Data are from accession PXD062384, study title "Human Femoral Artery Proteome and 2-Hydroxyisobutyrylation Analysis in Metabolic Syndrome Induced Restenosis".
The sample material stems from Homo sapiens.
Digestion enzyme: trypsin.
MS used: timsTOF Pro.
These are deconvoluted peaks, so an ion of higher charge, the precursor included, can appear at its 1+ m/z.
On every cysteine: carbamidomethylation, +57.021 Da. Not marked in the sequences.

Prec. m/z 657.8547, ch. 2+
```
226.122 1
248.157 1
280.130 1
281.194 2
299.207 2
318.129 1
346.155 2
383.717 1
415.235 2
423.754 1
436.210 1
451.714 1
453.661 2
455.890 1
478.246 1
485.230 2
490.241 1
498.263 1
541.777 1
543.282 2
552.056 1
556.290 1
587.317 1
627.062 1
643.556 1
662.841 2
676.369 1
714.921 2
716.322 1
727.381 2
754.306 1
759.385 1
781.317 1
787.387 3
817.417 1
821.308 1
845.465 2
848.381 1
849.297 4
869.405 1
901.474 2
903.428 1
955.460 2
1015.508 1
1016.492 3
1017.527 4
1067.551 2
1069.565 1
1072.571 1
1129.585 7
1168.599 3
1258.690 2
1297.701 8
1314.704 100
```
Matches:
#1 GKLDVQFSGLTK with a sodium ion in place of a proton (+21.982 Da); the site is not settled: 40%
Observed mass: 1313.695 Da
Fragment matches: y(2) 248.157, b(3)-H2O 281.194, b(3) 299.207, b(4) 436.210, y(10)-H2O++ 556.290, y(9) 1016.492, b(10) 1067.551, y(10) 1129.585, b(11) 1168.599, parent 1314.704